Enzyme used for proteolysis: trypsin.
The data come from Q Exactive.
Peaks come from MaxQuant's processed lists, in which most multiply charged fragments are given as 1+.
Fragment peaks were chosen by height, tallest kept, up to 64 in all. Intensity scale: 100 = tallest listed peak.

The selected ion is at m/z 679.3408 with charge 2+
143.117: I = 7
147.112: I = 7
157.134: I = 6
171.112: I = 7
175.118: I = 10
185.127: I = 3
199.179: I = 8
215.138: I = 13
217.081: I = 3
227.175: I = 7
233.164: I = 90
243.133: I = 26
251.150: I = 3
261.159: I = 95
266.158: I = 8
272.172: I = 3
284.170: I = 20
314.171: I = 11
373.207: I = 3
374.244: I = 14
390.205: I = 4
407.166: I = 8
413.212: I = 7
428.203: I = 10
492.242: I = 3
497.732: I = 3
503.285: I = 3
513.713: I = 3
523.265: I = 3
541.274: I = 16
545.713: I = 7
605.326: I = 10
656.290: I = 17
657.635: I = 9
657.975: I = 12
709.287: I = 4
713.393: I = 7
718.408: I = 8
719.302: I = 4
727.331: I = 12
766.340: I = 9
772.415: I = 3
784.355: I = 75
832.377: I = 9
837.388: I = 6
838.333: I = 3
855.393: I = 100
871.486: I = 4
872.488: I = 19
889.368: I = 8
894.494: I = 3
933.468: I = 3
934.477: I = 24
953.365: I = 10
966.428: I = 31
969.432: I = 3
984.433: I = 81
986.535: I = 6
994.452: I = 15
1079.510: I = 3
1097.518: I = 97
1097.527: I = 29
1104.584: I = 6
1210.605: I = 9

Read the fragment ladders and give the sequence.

The neutral mass calculated from the precursor m/z 679.3408 and charge 2+ is 1356.667 Da.

y ions read from the C-terminal end; the starting point is water plus a proton (19.018):
y1 147.112: +128.094 = K
y2 284.170: +137.058 = H
y3 413.212: +129.042 = E
y4 541.274: +128.062 = Q
y5 656.290: +115.016 = D
y6 727.331: +71.041 = A
y7 784.355: +57.024 = G
y8 855.393: +71.038 = A
y9 984.433: +129.040 = E
y10 1097.518: +113.085 = L/I
y11 1210.605: +113.087 = L/I
What remains between the final y ion and the whole peptide (MH+)? 147.07 = F

b fragments, read from the N-terminus, starting with one proton (1.007):
b2 261.159: +260.152 = a gap that fits F + L/I (order open)
b3 374.244: +113.085 = L/I
b4 503.285: +129.041 = E

The spectrum matches FLLEAGADQEHK, whose calculated mass is 1356.667 Da. The ladders do not distinguish L from I.

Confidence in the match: 0.99
Ions assigned:
y8: 855.393
y10: 1097.518
b2: 261.159
a2: 233.164
y9: 984.433
y7: 784.355
y9-H2O: 966.428
LE internal: 243.133
y2: 284.170
y5: 656.290
y4: 541.274
b3: 374.244
LE-CO internal: 215.138
y6: 727.331
LEA internal: 314.171
y8++: 428.203
y11: 1210.605
y7-H2O: 766.340
LL-CO internal: 199.179
y2-H2O: 266.158
LL internal: 227.175
y1: 147.112
y3: 413.212
y8-H2O: 837.388
b4: 503.285
y4-H2O: 523.265
y10-H2O: 1079.510